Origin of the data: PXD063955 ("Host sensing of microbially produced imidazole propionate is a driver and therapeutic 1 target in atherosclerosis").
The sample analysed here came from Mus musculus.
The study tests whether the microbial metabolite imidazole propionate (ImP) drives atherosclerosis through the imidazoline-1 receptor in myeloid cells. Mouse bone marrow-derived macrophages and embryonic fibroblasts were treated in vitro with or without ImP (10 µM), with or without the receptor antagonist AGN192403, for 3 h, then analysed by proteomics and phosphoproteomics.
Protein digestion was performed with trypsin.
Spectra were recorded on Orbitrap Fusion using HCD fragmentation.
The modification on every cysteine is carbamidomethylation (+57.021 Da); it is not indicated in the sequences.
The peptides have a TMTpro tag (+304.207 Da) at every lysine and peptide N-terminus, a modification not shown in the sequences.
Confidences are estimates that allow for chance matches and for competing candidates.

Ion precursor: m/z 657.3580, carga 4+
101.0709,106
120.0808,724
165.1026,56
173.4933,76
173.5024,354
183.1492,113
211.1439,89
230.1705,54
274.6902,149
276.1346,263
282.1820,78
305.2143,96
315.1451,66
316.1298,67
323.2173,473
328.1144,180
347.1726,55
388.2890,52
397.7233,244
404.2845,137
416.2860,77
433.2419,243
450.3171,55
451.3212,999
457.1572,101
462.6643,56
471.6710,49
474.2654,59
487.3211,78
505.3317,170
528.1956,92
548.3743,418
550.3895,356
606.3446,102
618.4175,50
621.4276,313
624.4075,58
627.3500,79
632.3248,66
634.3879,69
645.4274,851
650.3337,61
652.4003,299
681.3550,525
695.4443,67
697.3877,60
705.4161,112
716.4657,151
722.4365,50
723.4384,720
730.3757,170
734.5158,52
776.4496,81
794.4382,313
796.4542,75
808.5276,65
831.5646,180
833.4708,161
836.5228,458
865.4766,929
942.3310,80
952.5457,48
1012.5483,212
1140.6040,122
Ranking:
1. VTFALPDDEAEDTSPLAVK	99%
Precursor mass error: -0.2 ppm; Cleavages seen: 10 of 18; From protein: U3 small nucleolar ribonucleoprotein protein MPP10 (Mphosph10, Q810V0); Protein's organism: Mus musculus; Neutral mass: 2625.403 Da; Order not shown by the fragments: P6-S14
Labelled peaks:
451.3212	y1
550.3895	y2
621.4276	y3
734.5158	y4
831.5646	y5
416.2860	y5^2
404.2845	b1
505.3317	b2
652.4003	b3
723.4384	b4
836.5228	b5
487.3211	b2-H2O
634.3879	b3-H2O
624.4075	a3
695.4443	a4
808.5276	a5
282.1820	ALP internal
328.1144	PDD internal
457.1572	PDDE internal
528.1956	PDDEA internal
120.0808	imm(F)
305.2143	whole tag
Apparently also in the isolation window: GGFDLAFQLAPPK (3+), giving y2 548.3743, y3 645.4274, b4 681.3550, y4 716.4657, b5 794.4382, b6 865.4766, b7 1012.5483, b8 1140.6040